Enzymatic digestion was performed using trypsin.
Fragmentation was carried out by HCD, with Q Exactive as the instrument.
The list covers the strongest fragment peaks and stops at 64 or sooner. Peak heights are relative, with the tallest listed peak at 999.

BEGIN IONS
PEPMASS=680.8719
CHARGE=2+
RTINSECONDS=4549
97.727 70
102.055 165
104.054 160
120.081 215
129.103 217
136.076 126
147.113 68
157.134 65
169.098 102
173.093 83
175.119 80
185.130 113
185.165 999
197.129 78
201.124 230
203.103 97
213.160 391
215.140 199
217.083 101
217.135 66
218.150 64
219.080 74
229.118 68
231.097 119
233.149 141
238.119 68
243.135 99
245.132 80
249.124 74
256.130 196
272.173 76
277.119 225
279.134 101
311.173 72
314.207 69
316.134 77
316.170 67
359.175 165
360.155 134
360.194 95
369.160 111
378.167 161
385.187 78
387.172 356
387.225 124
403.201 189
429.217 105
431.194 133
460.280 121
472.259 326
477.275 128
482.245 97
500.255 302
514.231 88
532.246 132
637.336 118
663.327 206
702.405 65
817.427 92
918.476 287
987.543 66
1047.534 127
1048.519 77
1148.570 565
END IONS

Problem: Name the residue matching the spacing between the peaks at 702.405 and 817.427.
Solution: The peaks are 115.022 apart, matching aspartate (D) with residue mass 115.027.

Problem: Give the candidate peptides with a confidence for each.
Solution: IVTETDEIELAK, probability 99%

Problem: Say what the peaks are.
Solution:
  102.055 Imm-E
  129.103 y1-H2O
  147.113 y1
  185.165 a2
  201.124 y2-NH3
  213.160 b2
  218.150 y2
  314.207 b3
  460.280 y4
  702.405 y6
  817.427 y7
  918.476 y8
  1047.534 y9
  1148.570 y10

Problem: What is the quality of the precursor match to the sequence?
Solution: Calc. m/z 680.8639, error +11.7 ppm.

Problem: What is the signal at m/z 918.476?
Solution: Ion y8 is the peak at m/z 918.476: the last 8 residues (TDEIELAK), charge 1+.